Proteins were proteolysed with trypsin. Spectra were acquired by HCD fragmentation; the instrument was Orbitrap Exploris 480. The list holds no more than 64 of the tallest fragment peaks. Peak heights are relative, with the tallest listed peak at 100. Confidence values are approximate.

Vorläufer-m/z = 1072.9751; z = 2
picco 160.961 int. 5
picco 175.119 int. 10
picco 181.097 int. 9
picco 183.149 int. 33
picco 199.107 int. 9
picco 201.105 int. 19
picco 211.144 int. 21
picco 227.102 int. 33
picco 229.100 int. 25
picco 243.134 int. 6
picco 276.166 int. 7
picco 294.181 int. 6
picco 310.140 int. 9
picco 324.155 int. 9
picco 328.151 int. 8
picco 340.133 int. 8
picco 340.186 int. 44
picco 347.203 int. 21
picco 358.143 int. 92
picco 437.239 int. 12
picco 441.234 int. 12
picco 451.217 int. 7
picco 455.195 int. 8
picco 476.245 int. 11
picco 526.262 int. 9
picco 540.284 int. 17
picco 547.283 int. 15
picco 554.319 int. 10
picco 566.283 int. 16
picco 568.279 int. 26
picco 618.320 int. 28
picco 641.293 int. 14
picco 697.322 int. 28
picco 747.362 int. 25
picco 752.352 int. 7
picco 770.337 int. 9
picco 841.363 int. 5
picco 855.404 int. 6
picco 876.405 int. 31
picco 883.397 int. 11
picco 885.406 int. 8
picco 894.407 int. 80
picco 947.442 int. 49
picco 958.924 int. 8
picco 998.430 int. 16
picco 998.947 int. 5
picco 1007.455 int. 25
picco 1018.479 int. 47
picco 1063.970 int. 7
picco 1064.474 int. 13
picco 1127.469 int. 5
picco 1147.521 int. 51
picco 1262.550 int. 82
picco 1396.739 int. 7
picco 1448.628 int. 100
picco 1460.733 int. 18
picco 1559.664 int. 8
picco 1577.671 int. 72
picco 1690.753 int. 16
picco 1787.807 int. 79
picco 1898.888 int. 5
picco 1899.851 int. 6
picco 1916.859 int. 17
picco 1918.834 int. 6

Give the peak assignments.
175.119 = y1 +R, 276.166 = y2 +T, 347.203 = y3 +A, 476.245 = y4 +E, 547.283 = y5 +A, 618.320 = y6 +A, 747.362 = y7 +E, 876.405 = y8 +E, 947.442 = y9 +A, 1018.479 = y10 +A, 1147.521 = y11 +E, 1262.550 = y12 +D, 1448.628 = y13 +W, 1577.671 = y14 +E, 1690.753 = y15 +I, 1787.807 = y16 +P, 894.407 = y16^2, 1916.859 = y17 +E, 958.924 = y17^2, 1007.455 = y18^2 +P, 229.100 = b2 +MP, 358.143 = b3 +E, 455.195 = b4 +P, 568.279 = b5 +I, 697.322 = b6 +E, 883.397 = b7 +W, 998.430 = b8 +D, 1127.469 = b9 +E, 1559.664 = y14-18, 885.406 = y16-18^2, 998.947 = y18-17^2, 340.133 = b3-18, 201.105 = a2, 540.284 = a5, 855.404 = a7, 1063.970 = p-18^2, 183.149 = int. PI-28, 199.107 = int. PE-28, 211.144 = int. PI, 227.102 = int. PE, 243.134 = int. IE, 324.155 = int. PEP, 340.186 = int. EPI, 437.239 = int. PEPI, 526.262 = int. PIEW, 566.283 = int. PEPIE, 641.293 = int. PIEWD, 770.337 = int. PIEWDE, 1064.474 = p-18^2 M+1

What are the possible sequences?
1. MPEPIEWDEAAEEAAEATR [firm]

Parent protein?
Lon protease (lon, A1B832), residues 771 to 789.

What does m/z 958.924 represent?
The peak at m/z 958.924 is the ion y17^2, which here means the last 17 residues (EPIEWDEAAEEAAEATR), charge 2+.

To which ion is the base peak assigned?
m/z 1448.628: y13, the last 13 residues (WDEAAEEAAEATR), charge 1+.